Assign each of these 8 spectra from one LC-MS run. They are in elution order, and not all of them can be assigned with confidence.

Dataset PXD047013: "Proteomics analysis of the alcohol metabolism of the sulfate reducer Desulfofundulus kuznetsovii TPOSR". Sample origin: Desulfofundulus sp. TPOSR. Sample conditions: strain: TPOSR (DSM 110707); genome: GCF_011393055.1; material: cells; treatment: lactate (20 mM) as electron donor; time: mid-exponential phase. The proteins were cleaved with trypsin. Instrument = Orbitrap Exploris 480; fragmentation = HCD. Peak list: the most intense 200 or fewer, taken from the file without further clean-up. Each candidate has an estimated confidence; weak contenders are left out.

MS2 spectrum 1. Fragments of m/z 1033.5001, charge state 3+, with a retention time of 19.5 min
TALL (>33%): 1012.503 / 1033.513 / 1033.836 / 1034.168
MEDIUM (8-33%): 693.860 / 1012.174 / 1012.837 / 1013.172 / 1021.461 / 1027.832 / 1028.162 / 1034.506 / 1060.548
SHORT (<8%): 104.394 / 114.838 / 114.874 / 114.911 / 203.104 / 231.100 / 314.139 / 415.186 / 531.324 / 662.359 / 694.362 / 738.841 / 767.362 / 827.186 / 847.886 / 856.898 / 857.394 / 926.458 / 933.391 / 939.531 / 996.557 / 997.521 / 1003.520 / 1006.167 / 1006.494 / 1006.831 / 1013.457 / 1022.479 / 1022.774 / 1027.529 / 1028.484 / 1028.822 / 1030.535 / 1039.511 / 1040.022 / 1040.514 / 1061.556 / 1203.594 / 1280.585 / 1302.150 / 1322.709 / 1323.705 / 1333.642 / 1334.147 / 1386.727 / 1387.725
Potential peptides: no reliable match

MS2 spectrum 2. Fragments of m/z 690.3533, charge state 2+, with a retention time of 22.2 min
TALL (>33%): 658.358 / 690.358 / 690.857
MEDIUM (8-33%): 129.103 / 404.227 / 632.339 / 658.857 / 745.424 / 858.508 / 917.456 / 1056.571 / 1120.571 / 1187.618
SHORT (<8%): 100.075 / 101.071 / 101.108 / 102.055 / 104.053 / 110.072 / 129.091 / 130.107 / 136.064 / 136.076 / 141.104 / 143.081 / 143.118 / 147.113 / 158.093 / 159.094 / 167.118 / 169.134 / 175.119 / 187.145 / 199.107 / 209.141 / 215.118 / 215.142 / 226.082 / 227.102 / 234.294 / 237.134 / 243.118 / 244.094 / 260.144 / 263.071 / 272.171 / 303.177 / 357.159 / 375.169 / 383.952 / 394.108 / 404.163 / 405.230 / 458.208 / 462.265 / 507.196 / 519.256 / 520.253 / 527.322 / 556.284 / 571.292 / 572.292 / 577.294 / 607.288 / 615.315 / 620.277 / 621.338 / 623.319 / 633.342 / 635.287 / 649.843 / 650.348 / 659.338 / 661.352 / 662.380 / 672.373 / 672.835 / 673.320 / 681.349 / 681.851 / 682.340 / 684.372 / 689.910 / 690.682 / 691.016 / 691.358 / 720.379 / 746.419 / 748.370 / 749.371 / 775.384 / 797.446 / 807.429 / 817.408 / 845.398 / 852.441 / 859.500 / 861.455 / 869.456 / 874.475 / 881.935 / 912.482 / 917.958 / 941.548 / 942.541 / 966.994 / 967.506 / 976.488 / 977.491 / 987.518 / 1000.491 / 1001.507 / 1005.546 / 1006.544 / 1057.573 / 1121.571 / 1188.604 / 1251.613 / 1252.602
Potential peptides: no reliable match

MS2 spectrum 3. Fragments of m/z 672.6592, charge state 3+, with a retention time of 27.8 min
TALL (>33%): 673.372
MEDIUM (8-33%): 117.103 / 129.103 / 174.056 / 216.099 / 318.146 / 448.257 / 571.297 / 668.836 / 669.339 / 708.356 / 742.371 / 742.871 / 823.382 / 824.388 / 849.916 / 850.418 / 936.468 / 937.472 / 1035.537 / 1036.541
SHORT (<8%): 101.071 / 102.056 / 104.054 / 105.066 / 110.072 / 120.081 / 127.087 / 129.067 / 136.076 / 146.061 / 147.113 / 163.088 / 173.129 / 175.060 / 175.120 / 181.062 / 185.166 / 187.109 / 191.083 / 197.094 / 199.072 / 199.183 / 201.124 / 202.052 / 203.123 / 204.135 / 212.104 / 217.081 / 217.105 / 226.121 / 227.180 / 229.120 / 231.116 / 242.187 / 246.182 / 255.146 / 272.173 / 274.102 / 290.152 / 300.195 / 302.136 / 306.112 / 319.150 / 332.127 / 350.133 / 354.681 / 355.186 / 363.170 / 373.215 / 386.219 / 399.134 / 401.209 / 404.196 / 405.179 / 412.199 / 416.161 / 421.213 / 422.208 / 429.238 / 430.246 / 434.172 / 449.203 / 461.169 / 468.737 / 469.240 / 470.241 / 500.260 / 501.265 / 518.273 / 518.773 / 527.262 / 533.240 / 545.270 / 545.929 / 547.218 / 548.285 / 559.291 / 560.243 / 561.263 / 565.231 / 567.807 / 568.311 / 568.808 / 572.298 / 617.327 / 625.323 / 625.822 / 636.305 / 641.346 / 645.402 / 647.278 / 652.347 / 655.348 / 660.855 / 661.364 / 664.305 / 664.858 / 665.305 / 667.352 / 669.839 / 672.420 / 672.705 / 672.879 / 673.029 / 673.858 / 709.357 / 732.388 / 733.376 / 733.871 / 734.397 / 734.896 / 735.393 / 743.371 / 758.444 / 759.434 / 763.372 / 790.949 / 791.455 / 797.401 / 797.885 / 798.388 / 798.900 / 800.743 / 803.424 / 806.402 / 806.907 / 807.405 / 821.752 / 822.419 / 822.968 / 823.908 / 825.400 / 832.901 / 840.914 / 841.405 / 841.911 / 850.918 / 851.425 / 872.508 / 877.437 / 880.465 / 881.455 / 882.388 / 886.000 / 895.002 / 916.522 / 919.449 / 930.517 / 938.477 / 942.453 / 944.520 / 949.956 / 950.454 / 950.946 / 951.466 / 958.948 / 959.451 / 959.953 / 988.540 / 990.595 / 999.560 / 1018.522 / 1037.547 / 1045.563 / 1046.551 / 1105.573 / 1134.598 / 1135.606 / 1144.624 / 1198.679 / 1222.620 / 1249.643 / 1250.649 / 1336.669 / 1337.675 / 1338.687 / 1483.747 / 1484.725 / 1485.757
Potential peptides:
#1 VW[Dioxidation]SQFSDVVIDHANNPR 90%
Annotated peaks:
mz,ion
101.07,imm. Q
110.07,imm. H
120.08,imm. F
175.12,y1
201.12,internal-ID-CO
212.10,internal-NP
216.10,internal-SQ
229.12,internal-ID
255.15,y2-NH3
272.17,y2
290.15,a2
302.14,internal-SDV
306.11,internal-W[Dioxidation]S
318.15,b2
319.15,b2 isotope
332.13,internal-FSD-H2O
350.13,internal-FSD
354.68,y6 2+
355.19,y6 2+ isotope
363.17,internal-SQF
386.22,y3
405.18,b3
412.20,y7 2+
416.16,internal-W[Dioxidation]SQ-H2O
434.17,internal-W[Dioxidation]SQ
449.20,internal-FSDV
468.74,y8 2+
469.24,y8 2+ isotope
500.26,y4
501.27,y4 isotope
518.27,y9 2+
518.77,y9 2+ isotope
533.24,b4
559.29,y10-NH3 2+
567.81,y10 2+
568.31,y10 2+ isotope
568.81,y10 2+ 2nd isotope
571.30,y5
572.30,y5 isotope
625.32,y11 2+
625.82,y11 2+ isotope
668.84,y12 2+
669.34,y12 2+ isotope
669.84,y12 2+ 2nd isotope
708.36,y6
709.36,y6 isotope
742.37,y13 2+
742.87,y13 2+ isotope
743.37,y13 2+ 2nd isotope
797.40,y14-H2O 2+
797.89,y14-NH3 2+
798.39,y14-NH3 2+ isotope
806.40,y14 2+
806.91,y14 2+ isotope
807.41,y14 2+ 2nd isotope
823.38,y7
824.39,y7 isotope
840.91,y15-H2O 2+
841.41,y15-NH3 2+
841.91,y15-NH3 2+ isotope
849.92,y15 2+
850.42,y15 2+ isotope
850.92,y15 2+ 2nd isotope
851.43,y15 2+ 3rd isotope
919.45,y8-NH3
936.47,y8
937.47,y8 isotope
938.48,y8 2nd isotope
949.96,y16-H2O 2+
950.45,y16-H2O 2+ isotope
958.95,y16 2+
959.45,y16 2+ isotope
959.95,y16 2+ 2nd isotope
1035.54,y9
1036.54,y9 isotope
1037.55,y9 2nd isotope
1134.60,y10
1135.61,y10 isotope
1249.64,y11
1250.65,y11 isotope
1336.67,y12
1337.68,y12 isotope
1338.69,y12 2nd isotope
1483.75,y13

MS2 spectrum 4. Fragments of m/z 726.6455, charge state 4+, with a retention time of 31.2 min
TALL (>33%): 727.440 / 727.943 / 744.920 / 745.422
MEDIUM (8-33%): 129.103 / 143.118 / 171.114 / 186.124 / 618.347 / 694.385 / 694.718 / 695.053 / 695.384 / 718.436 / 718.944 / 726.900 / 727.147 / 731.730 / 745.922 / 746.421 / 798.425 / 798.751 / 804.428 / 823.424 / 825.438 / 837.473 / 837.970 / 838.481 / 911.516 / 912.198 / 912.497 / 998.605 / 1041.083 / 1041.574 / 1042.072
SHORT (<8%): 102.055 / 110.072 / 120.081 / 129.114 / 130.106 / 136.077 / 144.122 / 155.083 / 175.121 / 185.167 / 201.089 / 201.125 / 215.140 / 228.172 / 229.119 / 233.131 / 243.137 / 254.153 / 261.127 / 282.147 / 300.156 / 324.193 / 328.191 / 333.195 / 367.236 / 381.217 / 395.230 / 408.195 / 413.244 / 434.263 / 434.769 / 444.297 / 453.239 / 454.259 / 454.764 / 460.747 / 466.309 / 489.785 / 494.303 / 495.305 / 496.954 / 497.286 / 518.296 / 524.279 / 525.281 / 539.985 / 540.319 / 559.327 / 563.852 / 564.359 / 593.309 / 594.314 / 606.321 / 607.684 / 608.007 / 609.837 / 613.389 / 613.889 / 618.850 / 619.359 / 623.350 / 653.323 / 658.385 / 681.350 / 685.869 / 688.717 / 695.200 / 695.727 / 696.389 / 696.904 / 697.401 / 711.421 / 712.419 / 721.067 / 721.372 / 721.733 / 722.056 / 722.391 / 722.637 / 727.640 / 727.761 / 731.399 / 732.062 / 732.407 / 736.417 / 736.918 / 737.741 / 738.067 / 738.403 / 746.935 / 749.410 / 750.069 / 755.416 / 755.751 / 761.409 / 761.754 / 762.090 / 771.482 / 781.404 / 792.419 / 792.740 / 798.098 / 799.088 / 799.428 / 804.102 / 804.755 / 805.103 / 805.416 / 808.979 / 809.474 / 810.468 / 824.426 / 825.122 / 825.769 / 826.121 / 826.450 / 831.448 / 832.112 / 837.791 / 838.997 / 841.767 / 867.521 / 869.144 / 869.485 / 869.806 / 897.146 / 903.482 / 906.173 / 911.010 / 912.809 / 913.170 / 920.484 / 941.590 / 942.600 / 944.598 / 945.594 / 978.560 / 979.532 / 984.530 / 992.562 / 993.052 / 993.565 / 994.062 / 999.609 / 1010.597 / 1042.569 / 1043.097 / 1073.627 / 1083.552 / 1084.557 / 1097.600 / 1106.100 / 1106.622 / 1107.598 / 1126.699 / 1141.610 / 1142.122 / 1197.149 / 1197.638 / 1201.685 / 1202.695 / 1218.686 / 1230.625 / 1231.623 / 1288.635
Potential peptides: no peptide assigned

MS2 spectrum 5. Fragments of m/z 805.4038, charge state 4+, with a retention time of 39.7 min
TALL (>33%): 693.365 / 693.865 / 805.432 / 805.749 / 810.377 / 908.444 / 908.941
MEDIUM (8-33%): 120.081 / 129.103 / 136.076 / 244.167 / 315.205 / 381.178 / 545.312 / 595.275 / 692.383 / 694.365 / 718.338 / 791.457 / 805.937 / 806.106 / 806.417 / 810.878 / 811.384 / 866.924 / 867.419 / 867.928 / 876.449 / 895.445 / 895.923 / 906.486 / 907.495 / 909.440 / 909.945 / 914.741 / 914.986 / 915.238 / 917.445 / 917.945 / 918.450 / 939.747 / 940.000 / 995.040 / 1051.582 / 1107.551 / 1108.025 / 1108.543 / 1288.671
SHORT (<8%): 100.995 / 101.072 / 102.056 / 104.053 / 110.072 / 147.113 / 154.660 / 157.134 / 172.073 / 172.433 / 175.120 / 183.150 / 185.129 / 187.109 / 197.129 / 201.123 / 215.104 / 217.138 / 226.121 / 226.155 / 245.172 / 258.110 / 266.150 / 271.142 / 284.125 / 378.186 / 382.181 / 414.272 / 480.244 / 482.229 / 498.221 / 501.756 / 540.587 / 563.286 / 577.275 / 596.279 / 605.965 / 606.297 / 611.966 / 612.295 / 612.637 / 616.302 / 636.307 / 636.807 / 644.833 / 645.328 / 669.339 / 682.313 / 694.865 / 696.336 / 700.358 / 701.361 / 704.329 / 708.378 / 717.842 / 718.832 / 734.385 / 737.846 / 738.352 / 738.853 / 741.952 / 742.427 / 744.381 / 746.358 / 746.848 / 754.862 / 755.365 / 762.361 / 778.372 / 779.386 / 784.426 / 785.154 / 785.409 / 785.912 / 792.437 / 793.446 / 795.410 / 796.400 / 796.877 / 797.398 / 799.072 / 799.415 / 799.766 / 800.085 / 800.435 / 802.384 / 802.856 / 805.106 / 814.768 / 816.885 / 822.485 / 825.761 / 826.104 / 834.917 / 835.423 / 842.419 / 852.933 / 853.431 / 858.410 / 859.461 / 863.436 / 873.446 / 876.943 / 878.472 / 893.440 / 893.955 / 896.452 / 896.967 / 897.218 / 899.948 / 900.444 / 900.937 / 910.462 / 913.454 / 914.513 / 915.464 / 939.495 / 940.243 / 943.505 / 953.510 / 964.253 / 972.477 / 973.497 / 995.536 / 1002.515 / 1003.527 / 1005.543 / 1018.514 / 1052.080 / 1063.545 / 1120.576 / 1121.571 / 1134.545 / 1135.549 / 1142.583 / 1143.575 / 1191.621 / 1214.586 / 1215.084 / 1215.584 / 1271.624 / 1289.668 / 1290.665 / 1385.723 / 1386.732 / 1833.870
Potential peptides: no confident match

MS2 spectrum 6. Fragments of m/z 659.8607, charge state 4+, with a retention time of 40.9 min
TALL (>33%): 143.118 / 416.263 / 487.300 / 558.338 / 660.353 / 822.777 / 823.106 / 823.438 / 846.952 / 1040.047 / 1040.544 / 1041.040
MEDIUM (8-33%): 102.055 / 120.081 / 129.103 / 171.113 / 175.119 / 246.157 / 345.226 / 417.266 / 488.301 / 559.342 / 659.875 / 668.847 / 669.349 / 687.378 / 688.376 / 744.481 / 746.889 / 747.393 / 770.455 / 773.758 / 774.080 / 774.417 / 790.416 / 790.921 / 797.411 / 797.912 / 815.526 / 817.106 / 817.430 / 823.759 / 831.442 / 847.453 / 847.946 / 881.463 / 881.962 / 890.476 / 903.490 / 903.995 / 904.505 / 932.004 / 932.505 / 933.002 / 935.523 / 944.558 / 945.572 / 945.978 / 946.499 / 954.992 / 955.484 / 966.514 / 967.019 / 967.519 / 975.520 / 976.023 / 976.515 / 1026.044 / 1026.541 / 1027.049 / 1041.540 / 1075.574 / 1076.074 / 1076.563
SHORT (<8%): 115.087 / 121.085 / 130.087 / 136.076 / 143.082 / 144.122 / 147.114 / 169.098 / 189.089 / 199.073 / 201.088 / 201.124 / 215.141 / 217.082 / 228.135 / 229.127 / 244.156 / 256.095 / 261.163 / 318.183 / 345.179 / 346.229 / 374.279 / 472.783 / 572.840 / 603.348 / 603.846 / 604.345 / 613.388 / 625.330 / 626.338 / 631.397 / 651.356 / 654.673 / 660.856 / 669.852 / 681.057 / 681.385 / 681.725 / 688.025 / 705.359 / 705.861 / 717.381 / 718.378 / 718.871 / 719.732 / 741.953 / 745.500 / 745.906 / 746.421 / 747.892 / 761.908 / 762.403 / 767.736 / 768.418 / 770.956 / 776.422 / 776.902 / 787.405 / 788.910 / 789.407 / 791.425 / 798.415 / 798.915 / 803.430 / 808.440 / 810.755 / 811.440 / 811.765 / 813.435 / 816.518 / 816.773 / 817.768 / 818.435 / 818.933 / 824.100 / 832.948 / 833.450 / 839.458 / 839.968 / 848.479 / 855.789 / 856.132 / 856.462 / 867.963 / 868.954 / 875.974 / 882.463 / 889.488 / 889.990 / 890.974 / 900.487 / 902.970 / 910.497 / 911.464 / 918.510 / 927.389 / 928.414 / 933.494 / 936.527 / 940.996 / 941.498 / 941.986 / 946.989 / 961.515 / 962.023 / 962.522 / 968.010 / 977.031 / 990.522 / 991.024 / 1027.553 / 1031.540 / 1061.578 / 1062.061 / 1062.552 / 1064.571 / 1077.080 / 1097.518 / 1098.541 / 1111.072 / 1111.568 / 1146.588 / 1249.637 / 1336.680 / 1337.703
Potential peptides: unknown

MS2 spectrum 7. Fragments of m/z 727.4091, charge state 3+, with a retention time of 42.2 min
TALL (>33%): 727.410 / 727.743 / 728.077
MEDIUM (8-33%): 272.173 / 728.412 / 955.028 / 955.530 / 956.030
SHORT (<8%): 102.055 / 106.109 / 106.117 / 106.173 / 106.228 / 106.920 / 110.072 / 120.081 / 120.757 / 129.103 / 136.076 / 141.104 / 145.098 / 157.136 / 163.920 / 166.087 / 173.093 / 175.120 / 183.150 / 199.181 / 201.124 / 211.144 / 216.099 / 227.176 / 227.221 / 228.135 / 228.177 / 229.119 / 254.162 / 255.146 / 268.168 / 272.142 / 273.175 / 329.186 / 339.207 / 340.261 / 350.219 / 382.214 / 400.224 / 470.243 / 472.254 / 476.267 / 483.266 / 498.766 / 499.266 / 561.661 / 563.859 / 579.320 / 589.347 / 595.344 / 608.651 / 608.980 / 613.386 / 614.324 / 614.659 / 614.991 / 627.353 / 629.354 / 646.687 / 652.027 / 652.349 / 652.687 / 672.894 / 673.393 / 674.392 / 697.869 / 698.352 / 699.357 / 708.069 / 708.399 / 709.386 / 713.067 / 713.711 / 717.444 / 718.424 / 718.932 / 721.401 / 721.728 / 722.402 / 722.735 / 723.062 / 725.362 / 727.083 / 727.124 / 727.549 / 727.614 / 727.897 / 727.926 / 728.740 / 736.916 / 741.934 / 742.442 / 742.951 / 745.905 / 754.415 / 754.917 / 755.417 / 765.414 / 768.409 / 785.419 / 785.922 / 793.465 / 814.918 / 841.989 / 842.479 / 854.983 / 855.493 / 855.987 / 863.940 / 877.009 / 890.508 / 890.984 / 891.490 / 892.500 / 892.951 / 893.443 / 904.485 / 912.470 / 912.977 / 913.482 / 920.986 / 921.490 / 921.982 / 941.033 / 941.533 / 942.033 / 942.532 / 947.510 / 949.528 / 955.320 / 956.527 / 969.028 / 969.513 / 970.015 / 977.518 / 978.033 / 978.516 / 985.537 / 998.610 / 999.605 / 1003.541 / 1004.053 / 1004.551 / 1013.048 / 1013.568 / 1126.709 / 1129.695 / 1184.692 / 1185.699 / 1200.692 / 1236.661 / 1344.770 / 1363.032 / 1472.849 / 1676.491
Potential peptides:
#1 LLLPVDLVVAEAARPEAEPR with a sodium ion in place of a proton (+21.982 Da); the site is not settled 90%
Annotated peaks:
mz,ion
102.06,imm. E
175.12,y1
183.15,internal-LP-CO
199.18,a2
211.14,internal-LP
227.18,b2
228.18,b2 isotope
254.16,y2-H2O
255.15,y2-NH3
272.17,y2
273.18,y2 isotope
340.26,b3
472.25,y4
498.77,y9 2+
499.27,y9 2+ isotope
614.32,y17 3+
614.66,y17 3+ isotope
614.99,y17 3+ 2nd isotope
673.39,b6
674.39,b6 isotope
697.87,y13 2+
698.35,y6
699.36,y6 isotope
721.40,p-H2O 3+
721.73,p-NH3 3+
727.41,p 3+
727.74,p 3+ isotope
728.08,p 3+ 2nd isotope
728.41,p 3+ 3rd isotope
741.93,b14 2+
742.44,b14 2+ isotope
745.91,y14-NH3 2+
754.42,y14 2+
754.92,y14 2+ isotope
755.42,y14 2+ 2nd isotope
854.98,b16 2+
863.94,y16-NH3 2+
890.51,b17 2+
912.47,y17-NH3 2+
912.98,y17-NH3 2+ isotope
913.48,y17-NH3 2+ 2nd isotope
920.99,y17 2+
921.49,y17 2+ isotope
955.03,b18 2+
955.53,b18 2+ isotope
956.03,b18 2+ 2nd isotope
956.53,b18 2+ 3rd isotope
969.03,y18-NH3 2+
977.52,y18 2+
1003.54,b19 2+
1184.69,b11
1185.70,b11 isotope

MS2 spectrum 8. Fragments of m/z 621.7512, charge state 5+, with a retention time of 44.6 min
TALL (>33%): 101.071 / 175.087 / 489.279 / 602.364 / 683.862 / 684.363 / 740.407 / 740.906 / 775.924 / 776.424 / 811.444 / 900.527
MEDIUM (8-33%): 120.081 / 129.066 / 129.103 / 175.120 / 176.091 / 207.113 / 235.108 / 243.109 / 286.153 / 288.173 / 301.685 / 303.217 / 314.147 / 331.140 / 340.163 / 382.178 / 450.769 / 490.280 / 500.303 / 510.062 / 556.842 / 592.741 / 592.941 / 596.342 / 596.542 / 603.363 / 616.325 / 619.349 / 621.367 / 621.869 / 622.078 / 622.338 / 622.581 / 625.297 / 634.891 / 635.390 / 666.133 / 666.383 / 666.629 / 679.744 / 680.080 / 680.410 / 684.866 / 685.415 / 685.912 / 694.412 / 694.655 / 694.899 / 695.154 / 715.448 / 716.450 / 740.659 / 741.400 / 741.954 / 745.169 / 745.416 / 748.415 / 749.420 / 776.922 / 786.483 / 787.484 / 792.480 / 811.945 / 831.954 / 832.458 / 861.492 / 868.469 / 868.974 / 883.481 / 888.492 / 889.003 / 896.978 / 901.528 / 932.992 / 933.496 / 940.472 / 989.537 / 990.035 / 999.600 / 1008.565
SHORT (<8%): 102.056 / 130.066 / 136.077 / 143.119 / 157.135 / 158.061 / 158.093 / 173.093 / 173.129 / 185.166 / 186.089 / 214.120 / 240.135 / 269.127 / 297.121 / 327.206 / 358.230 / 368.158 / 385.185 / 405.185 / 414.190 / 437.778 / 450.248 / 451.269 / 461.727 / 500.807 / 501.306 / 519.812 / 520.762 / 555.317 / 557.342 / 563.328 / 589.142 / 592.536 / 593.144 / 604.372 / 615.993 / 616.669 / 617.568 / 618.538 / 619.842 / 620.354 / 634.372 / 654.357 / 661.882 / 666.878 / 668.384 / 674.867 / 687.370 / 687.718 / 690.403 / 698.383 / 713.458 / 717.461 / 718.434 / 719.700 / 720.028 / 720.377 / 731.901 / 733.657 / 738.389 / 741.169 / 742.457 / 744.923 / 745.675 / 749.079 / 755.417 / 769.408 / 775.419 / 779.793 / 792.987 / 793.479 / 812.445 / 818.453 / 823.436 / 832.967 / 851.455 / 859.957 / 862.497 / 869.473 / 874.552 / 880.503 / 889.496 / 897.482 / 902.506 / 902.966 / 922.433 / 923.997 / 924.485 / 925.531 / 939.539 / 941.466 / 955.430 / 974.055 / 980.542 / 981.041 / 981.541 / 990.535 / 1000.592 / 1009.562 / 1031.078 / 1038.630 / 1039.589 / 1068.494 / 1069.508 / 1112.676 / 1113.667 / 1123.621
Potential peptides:
#1 GAW[Oxidation]LSTHGELPVEKTLTGVLVNAIIGEKR 75%
#2 anything else 25%
Annotated peaks:
mz,ion
101.07,a2
102.06,imm. E
129.07,b2
158.09,y1-NH3
175.12,y1
301.69,y5 2+
303.22,y2
327.21,internal-LVN
331.14,b3
358.23,y6 2+
385.19,b7 2+
450.77,y8 2+
451.27,y8 2+ isotope
489.28,y4
490.28,y4 isotope
500.30,y9 2+
500.81,y9 2+ isotope
501.31,y9 2+ 2nd isotope
555.32,internal-PVEKT
556.84,y10 2+
557.34,y10 2+ isotope
602.36,y5
603.36,y5 isotope
604.37,y5 2nd isotope
634.89,y12 2+
635.39,y12 2+ isotope
679.74,y19 3+
680.08,y19 3+ isotope
680.41,y19 3+ 2nd isotope
685.42,y13 2+
685.91,y13 2+ isotope
715.45,y6
716.45,y6 isotope
741.95,y14 2+
742.46,y14 2+ isotope
786.48,y7
787.48,y7 isotope
792.48,y15 2+
792.99,y15 2+ isotope
900.53,y8
901.53,y8 isotope
925.53,y26 3+
955.43,b9
999.60,y9
1112.68,y10